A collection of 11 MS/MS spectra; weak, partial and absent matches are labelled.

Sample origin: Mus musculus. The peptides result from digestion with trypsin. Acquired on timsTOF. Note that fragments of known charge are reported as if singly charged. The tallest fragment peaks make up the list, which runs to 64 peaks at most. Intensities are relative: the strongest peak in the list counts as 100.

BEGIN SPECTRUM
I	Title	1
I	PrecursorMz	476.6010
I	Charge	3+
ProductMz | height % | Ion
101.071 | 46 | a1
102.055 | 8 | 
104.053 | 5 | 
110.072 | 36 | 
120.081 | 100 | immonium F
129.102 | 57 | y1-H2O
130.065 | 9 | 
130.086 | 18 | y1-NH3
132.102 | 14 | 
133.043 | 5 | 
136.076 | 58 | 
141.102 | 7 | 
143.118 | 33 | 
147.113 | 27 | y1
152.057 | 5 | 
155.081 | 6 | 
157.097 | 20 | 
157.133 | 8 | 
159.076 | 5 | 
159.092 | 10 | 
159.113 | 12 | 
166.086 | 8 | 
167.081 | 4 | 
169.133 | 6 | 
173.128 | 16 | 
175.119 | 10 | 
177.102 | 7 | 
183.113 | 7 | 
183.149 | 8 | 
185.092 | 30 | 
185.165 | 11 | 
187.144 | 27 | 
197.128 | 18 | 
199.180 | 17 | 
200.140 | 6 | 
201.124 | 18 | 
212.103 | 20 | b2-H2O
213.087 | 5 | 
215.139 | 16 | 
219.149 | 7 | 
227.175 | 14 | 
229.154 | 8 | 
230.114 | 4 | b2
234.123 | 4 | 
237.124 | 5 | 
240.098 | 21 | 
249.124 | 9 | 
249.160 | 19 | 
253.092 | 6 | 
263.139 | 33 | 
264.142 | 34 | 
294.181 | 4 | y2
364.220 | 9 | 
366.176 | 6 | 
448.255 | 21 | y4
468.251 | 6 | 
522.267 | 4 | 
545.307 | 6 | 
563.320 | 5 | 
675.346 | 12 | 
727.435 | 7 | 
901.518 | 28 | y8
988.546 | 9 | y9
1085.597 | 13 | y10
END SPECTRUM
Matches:
- (cam)-ATLPSPDKLPGFK: 70%

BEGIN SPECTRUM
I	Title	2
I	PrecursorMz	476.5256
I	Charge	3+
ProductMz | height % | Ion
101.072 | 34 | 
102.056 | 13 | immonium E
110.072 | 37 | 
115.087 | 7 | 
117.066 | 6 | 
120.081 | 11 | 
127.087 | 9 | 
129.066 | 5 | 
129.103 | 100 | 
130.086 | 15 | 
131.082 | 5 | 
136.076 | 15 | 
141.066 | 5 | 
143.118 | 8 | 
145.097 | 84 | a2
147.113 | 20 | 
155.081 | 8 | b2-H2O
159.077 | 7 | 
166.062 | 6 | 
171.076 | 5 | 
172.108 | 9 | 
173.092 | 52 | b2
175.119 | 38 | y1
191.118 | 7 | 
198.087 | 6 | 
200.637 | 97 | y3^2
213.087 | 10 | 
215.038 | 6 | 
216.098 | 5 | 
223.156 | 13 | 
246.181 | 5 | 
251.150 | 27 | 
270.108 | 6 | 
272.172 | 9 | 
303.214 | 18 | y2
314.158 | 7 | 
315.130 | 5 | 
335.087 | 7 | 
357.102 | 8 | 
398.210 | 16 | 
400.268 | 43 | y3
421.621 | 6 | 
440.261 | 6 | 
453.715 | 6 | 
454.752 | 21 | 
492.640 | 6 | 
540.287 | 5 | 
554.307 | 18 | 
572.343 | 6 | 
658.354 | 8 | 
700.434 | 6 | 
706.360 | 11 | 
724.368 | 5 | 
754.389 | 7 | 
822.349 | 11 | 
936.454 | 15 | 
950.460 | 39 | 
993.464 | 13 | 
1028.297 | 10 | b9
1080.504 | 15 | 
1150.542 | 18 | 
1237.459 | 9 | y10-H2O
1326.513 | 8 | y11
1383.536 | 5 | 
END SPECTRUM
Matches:
- TAEEEDEADPKR with a calcium ion in place of two protons (+37.947 Da) (unlocalised): 35%

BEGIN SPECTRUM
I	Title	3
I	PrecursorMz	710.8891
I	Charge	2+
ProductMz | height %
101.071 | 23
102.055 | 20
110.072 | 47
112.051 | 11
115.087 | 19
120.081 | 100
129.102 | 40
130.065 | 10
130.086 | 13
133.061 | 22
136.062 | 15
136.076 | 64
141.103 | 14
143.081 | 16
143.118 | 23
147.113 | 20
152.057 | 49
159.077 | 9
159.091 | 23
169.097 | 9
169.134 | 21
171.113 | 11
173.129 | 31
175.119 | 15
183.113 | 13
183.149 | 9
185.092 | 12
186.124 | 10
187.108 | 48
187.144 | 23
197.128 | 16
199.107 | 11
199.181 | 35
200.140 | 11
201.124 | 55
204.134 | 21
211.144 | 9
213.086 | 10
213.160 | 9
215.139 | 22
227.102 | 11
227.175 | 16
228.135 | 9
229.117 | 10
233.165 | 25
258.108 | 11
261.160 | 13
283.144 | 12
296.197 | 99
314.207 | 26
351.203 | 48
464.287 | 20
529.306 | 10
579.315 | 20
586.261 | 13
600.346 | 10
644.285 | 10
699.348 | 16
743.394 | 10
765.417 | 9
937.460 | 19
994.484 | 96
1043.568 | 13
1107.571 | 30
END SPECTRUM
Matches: none found

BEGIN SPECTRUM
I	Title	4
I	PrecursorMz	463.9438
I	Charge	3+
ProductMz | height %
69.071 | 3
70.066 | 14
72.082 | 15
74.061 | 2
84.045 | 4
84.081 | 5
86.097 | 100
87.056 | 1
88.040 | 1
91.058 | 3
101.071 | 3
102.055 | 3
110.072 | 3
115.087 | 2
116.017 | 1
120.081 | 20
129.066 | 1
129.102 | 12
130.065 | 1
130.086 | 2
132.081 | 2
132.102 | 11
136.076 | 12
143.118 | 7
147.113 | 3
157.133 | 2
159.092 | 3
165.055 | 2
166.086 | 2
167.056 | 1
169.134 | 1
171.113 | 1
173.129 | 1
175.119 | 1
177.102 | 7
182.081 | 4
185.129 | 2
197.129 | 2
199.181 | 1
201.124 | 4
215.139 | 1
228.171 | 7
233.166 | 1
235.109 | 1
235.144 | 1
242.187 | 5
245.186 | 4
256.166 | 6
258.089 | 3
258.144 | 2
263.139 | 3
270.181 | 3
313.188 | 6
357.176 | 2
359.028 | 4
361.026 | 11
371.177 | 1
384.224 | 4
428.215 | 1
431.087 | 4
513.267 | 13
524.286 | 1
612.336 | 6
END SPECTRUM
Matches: no reliable match

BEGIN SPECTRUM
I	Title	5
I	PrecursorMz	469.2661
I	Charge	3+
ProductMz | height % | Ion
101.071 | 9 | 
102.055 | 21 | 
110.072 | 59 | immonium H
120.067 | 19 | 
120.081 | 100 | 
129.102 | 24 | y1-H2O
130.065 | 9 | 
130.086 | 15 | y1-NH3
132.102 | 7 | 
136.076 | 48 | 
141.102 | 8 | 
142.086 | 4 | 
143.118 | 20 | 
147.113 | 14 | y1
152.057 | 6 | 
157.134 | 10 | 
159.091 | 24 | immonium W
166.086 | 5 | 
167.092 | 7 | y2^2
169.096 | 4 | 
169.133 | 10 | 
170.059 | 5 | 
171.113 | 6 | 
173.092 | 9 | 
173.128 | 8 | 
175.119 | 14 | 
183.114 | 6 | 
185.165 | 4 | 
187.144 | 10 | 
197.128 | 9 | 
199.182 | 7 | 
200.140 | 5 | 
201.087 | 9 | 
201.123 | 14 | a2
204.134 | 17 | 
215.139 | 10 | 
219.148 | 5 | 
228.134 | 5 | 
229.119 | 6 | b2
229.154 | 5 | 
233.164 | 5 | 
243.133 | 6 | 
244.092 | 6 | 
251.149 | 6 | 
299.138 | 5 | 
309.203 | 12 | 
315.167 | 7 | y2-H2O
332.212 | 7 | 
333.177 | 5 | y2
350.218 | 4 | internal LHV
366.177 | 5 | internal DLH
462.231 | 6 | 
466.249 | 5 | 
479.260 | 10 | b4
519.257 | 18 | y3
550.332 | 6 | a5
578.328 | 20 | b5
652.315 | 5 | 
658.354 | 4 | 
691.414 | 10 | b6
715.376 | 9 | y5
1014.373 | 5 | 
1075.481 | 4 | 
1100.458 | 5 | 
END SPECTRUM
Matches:
- LDLHVIPVWE(cam)K: 75%

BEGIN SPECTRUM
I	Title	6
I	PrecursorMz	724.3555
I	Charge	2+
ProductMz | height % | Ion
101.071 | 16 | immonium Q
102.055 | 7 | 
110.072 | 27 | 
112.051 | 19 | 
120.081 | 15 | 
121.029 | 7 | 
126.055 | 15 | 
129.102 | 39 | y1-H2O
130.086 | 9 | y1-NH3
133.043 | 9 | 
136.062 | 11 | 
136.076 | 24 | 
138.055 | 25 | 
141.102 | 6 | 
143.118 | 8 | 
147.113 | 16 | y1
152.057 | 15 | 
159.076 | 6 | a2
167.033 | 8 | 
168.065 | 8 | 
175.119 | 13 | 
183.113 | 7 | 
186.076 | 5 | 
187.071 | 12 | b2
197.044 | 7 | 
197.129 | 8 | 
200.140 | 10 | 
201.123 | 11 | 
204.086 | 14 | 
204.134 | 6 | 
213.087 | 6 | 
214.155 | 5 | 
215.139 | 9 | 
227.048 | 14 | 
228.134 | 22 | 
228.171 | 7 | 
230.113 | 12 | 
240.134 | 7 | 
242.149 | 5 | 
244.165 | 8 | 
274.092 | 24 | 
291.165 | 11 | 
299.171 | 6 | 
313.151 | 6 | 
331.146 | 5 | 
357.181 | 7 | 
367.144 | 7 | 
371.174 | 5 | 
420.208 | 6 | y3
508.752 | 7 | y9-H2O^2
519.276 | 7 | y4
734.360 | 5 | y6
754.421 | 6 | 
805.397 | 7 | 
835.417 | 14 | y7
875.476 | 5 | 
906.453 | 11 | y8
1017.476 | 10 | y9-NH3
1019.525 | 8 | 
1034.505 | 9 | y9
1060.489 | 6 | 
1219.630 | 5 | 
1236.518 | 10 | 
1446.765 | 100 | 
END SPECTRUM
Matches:
- DALNQATSQVE(cam)SK: 25%

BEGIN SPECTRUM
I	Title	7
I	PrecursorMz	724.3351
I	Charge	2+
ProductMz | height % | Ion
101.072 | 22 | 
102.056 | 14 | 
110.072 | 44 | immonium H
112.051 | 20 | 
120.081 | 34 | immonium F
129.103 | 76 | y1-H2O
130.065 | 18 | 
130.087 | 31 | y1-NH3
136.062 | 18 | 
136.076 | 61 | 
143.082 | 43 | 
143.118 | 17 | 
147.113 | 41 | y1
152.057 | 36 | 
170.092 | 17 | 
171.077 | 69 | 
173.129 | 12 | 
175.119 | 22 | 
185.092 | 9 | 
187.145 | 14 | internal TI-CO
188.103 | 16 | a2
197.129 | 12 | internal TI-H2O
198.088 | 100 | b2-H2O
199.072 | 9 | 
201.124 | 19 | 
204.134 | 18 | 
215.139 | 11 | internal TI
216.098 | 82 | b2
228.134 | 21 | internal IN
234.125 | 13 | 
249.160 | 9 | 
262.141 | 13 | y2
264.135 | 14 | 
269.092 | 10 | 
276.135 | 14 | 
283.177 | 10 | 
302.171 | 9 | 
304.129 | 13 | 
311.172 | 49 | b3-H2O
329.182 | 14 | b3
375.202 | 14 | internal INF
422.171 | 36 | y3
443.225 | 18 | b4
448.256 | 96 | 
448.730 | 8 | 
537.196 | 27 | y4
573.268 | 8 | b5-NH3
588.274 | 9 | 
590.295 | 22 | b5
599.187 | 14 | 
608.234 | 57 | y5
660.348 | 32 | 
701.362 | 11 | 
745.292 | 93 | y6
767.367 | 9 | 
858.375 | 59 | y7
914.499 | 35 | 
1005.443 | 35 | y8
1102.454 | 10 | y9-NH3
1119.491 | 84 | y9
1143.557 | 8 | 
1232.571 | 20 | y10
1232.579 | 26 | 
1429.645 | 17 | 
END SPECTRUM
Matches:
- (cam)-GTINFLHADC(cam)DK: 70%

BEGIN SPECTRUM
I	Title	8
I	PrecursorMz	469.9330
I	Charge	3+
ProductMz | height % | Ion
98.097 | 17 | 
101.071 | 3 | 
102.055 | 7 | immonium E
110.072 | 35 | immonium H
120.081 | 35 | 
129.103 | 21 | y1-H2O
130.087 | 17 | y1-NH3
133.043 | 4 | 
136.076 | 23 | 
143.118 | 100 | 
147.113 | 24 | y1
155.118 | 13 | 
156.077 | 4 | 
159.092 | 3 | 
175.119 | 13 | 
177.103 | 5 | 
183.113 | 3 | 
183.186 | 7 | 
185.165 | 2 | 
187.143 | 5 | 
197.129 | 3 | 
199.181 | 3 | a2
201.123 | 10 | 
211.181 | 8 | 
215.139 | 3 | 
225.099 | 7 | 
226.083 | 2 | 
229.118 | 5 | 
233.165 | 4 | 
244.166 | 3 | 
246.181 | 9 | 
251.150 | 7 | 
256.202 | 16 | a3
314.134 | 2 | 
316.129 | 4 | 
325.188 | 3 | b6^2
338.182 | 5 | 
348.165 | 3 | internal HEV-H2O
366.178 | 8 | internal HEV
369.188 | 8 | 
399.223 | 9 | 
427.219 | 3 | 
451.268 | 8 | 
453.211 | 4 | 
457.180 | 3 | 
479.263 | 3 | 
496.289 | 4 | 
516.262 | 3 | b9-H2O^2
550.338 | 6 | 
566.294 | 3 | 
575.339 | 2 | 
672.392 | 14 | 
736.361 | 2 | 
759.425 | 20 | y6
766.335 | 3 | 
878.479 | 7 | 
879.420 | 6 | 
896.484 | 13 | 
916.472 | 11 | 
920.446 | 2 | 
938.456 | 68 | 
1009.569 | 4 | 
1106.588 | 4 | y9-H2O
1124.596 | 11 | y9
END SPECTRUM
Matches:
- LLGHEVE(cam)DVVIK: 20%
- LLGHEVED(cam)VVIK: 15%
The peaks do not settle the modification site.

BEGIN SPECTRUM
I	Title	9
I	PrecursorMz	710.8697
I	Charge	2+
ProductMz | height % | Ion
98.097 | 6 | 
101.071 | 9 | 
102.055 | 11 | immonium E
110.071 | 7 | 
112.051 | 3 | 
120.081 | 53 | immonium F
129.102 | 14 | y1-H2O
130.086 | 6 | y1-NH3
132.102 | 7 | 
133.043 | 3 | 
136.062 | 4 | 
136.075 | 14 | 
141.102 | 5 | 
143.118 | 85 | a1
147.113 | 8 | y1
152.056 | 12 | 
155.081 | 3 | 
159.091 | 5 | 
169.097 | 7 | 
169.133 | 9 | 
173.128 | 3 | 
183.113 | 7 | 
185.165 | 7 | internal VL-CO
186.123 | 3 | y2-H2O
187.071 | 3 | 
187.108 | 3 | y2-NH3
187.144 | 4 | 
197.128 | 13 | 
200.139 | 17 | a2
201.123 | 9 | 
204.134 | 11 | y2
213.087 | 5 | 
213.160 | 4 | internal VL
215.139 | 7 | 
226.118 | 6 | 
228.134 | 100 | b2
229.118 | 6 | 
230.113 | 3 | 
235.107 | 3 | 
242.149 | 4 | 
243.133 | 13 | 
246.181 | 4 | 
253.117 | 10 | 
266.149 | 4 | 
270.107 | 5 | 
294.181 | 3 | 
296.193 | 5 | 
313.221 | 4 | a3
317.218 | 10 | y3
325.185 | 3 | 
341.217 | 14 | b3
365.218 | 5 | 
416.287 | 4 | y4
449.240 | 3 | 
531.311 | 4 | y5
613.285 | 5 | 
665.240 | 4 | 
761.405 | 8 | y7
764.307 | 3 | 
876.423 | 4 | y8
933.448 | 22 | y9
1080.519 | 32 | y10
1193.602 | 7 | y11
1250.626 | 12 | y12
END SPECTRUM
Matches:
- (cam)-LGIFGDTEDVLGK: 85%

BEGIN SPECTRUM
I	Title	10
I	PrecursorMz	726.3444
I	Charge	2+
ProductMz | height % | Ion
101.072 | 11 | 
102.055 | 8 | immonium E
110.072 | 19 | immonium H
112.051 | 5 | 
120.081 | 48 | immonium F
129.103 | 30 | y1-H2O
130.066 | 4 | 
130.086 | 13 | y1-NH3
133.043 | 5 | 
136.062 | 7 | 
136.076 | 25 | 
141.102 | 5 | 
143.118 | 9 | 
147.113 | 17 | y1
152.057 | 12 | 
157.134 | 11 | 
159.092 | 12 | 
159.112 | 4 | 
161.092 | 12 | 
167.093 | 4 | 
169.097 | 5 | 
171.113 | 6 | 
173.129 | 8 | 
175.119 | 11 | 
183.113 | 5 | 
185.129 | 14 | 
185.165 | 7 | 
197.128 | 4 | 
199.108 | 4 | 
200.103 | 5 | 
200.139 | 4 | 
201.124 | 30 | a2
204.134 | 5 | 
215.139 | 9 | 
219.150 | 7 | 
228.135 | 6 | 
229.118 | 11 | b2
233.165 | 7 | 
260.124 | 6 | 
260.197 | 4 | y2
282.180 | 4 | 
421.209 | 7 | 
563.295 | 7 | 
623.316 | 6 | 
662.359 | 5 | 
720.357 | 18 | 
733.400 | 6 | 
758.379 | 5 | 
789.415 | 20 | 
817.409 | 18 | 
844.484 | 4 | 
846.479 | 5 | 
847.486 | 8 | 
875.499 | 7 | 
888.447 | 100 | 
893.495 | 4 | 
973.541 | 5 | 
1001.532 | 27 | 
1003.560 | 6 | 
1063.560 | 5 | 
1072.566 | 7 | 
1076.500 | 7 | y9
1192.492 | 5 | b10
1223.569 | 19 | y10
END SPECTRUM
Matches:
- DLFSD(cam)GHSEFLK: 25%
- DLFSDGH(cam)SEFLK: 10%
The peaks do not settle the modification site.

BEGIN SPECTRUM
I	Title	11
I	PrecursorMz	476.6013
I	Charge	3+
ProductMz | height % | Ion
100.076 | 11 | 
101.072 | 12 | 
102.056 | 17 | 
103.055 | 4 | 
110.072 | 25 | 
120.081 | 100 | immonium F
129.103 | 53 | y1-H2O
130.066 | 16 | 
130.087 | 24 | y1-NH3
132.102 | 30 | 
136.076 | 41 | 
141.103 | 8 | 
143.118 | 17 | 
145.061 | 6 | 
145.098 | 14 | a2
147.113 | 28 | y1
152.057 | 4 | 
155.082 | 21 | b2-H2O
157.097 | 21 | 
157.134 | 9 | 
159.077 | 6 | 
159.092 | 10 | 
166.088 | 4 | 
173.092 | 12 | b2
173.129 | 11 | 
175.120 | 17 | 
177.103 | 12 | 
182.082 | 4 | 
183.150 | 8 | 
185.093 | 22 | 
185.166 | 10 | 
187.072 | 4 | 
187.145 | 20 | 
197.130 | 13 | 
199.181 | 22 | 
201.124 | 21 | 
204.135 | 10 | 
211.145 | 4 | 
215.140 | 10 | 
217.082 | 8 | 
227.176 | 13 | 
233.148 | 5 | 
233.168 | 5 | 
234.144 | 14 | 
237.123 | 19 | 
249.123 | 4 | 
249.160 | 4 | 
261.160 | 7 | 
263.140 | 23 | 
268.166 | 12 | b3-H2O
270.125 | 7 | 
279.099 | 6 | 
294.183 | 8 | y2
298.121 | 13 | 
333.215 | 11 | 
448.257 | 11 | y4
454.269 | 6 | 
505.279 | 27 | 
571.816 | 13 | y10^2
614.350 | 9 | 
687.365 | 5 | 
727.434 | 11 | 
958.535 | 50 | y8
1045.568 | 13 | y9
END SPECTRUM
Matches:
- ATLPSPD(cam)KLPGFK: 35%
- ATLPSPDK(cam)LPGFK: 30%
The peaks do not settle the modification site.